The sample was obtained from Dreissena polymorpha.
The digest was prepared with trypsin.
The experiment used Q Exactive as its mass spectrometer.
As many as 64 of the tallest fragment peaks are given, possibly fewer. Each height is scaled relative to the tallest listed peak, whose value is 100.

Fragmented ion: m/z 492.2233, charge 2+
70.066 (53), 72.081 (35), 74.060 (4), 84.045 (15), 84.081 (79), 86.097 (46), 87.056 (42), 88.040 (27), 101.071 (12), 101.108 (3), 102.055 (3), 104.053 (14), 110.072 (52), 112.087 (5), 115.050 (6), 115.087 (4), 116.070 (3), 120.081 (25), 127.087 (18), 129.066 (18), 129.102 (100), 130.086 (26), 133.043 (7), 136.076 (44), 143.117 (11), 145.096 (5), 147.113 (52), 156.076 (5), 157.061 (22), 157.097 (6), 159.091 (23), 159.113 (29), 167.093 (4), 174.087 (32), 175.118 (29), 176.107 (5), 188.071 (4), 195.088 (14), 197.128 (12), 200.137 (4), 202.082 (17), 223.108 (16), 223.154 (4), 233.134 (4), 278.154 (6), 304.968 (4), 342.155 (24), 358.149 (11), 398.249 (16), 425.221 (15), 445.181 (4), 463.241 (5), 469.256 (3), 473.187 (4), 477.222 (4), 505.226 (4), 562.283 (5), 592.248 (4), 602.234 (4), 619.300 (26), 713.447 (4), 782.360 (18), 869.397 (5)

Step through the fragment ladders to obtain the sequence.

Precursor m/z 492.2233, charge 2+, neutral mass 982.432 Da.

y series, C-terminal residue first, counted from water plus a proton (19.018):
y1 147.113: +128.095 = K
y2 278.154: +131.041 = M
y3 425.221: +147.067 = F
y4 562.283: +137.062 = H
y5 619.300: +57.017 = G
y6 782.360: +163.060 = Y
y7 869.397: +87.037 = S
How far from the last y ion to MH+? 114.04 = N

It matches NSYGHFMK, which is 982.433 Da by calculation.

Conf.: 99%
Matched peaks:
147.11 → y1
278.15 → y2
425.22 → y3
562.28 → y4
619.30 → y5
782.36 → y6
869.40 → y7
202.08 → b2
129.10 → y1-18
130.09 → y1-17
87.06 → a1
174.09 → a2
342.16 → int(GHF)
358.15 → int(YGH)
445.18 → int(SYGH)
84.08 → immonium K-17
101.11 → immonium K
104.05 → immonium M
110.07 → immonium H
120.08 → immonium F
136.08 → immonium Y